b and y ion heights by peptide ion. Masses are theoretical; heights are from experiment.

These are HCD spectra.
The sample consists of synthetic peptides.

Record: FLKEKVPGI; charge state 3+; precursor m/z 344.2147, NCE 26
132.1019	74	y1
189.1234	22	y2
261.1598	46	b2
286.1761	46	y3
323.6998	2	b5++
373.2340	32	b6++
385.2445	6	y4
385.7422	27	y7++
389.2547	5	b3
421.7604	9	b7++
442.2842	25	y8++
450.2711	100	b8++
513.3395	4	y5
518.2973	19	b4
642.3821	16	y6
646.3923	15	b5
745.4607	61	b6
770.4771	5	y7

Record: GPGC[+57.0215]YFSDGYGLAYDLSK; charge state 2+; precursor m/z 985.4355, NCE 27
147.1128	13	y1
155.0815	13	b2
212.1030	13	b3
234.1448	40	y2
347.2289	37	y3
372.1336	43	b4
462.2558	47	y4
535.1970	43	b5
625.3192	47	y5
682.2654	33	b6
696.3563	57	y6
769.2974	10	b7
809.4404	10	y7
866.4618	53	y8
879.8876	7	y15++
884.3243	27	b8
956.9247	17	y17++
1029.5251	17	y9
1086.5466	63	y10
1104.4092	13	b10
1161.4305	7	b11
1201.5735	37	y11
1274.5146	10	b12
1288.6056	100	y12
1345.5518	10	b13
1435.6740	80	y13
1508.6151	7	b14
1598.7373	43	y14
1623.6421	17	b15
1815.7894	10	y16

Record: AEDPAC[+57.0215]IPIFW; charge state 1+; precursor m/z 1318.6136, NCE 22
352.1656	3	y2
562.3024	53	y4
644.2344	6	b6
675.3865	7	y5
757.3185	100	b7
835.4171	3	y6
854.3713	3	b8
967.4553	16	b9
1003.5070	7	y8
1114.5238	25	b10
1118.5339	2	y9

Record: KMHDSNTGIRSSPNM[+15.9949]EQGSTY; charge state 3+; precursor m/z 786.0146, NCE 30
182.0812	72	y1
260.1427	6	b2
283.1288	100	y2
370.1609	5	y3
397.2016	9	b3
407.6793	2	b7++
427.1823	5	y4
436.1900	3	b8++
492.7320	3	b9++
512.2286	20	b4
555.2409	10	y5
570.7826	15	b10++
599.2606	4	b5
614.2986	8	b11++
657.8146	46	b12++
706.3410	6	b13++
713.3035	3	b6
763.3624	86	b14++
771.8463	8	y14++
814.3512	4	b7
836.8801	64	b15++
871.3727	3	b8
901.4014	90	b16++
965.4307	82	b17++
984.4567	4	b9
993.9415	81	b18++
1037.4575	50	b19++
1042.4146	5	y9
1087.9813	15	b20++
1314.6219	3	b12

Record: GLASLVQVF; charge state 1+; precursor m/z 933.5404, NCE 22
166.0863	2	y1
329.1819	2	b4
393.2133	16	y3
442.2660	14	b5
492.2816	11	y4
541.3344	40	b6
605.3657	2	y5
669.3930	49	b7
692.3978	4	y6
763.4349	2	y7
768.4614	100	b8

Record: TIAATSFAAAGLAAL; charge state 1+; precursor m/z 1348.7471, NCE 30
215.1390	47	b2
286.1761	76	b3
357.2133	71	b4
458.2609	26	b5
545.2930	47	b6
692.3614	50	b7
763.3985	100	b8
834.4356	82	b9
905.4727	44	b10
962.4942	82	b11
1075.5782	44	b12